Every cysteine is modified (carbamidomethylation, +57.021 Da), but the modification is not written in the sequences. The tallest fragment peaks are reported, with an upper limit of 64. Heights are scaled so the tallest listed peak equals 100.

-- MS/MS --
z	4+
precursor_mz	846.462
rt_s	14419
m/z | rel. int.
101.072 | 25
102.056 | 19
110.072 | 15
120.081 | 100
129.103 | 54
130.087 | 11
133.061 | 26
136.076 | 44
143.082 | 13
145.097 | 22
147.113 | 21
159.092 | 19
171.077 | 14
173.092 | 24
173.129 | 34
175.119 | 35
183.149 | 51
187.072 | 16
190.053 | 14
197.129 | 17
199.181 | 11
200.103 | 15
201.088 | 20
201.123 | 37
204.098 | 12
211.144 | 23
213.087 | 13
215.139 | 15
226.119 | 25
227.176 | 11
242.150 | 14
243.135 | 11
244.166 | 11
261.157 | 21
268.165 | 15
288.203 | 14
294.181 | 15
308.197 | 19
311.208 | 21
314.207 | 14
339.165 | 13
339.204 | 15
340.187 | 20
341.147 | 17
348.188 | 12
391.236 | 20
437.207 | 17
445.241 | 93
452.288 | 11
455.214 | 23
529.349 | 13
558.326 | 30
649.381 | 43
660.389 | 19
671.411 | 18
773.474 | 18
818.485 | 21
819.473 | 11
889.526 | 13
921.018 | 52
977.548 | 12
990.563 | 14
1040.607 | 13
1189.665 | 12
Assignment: AGPILELEQWIDKYTSQLPPLTAFILPSGGK
Estimated confidence: 0.90
Modified residues: none | Explained intensity: 46% | Protein: Corrinoid adenosyltransferase MMAB (MMAB, Q96EY8) | Position in protein: 147-177 | Taxon: Homo sapiens | Precursor neutral mass: 3381.819 Da | Residues whose order the peaks leave open: A1-P3, E6-L18, P19-L21
Identified fragments: 147.113 -> y1; 261.157 -> y3; 348.188 -> y4; 445.241 -> y5; 558.326 -> y6; 671.411 -> y7; 818.485 -> y8; 889.526 -> y9; 990.563 -> y10; 649.381 -> y13++; 226.119 -> b3; 339.204 -> b4; 452.288 -> b5; 129.103 -> y1-H2O; 130.087 -> y1-NH3; 101.072 -> a2; 311.208 -> a4; 268.165 -> internal-GPI; 308.197 -> internal-LPP; 102.056 -> imm(E); 120.081 -> imm(F); 136.076 -> imm(Y); 159.092 -> imm(W)

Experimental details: Derived from Homo sapiens. Sample conditions: strain: ZR-75-1; material: cultured breast cancer cells; health: breast carcinoma cell line; method: label-free LC-MS/MS, Q Exactive. Protease used: trypsin. Frag. method: HCD.